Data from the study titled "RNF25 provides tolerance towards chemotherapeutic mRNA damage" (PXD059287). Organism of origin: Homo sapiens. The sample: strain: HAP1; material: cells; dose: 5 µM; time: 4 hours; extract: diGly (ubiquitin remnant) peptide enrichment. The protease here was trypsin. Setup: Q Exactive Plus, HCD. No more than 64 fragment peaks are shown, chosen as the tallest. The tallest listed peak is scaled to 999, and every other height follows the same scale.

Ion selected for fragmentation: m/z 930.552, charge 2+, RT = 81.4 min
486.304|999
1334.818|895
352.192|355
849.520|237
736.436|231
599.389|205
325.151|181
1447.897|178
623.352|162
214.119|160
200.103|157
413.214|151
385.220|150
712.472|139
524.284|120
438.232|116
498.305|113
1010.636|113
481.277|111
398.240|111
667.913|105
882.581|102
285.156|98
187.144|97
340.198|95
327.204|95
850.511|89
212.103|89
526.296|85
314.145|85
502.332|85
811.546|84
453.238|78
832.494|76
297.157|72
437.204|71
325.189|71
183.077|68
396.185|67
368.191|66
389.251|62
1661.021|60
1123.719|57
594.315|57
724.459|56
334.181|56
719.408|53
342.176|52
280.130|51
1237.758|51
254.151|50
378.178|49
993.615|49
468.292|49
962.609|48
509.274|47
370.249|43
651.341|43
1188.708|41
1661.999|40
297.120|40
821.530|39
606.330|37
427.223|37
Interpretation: AQGGVLPNIQAVLLPK[GG]K - 55%; alternatively AQGGVLPNIQAVLLPKK[GG] - 35%
Same sequence; the site is what is uncertain.
Measured neutral mass: 1859.089 Da
Fragment assignments (first sequence): 183.077 -> b2-NH3; 200.103 -> b2; 212.103 -> PN internal; 214.119 -> GGV internal; 297.120 -> b4-NH3; 314.145 -> b4; 325.189 -> LPN internal; 327.204 -> GGVL internal; 340.198 -> PK[GG] internal; 342.176 -> QGGV internal; 385.220 -> a5; 389.251 -> y2; 396.185 -> b5-NH3; 413.214 -> b5; 468.292 -> y3-H2O; 486.304 -> y3; 498.305 -> a6; 509.274 -> b6-NH3; 524.284 -> PNIQA internal; 526.296 -> b6; 599.389 -> y4; 606.330 -> b7-NH3; 623.352 -> b7; 667.913 -> y11++; 712.472 -> y5; 724.459 -> y12++; 811.546 -> y6; 882.581 -> y7; 993.615 -> y8-NH3; 1010.636 -> y8; 1123.719 -> y9; 1237.758 -> y10; 1334.818 -> y11; 1447.897 -> y12; 1661.021 -> y15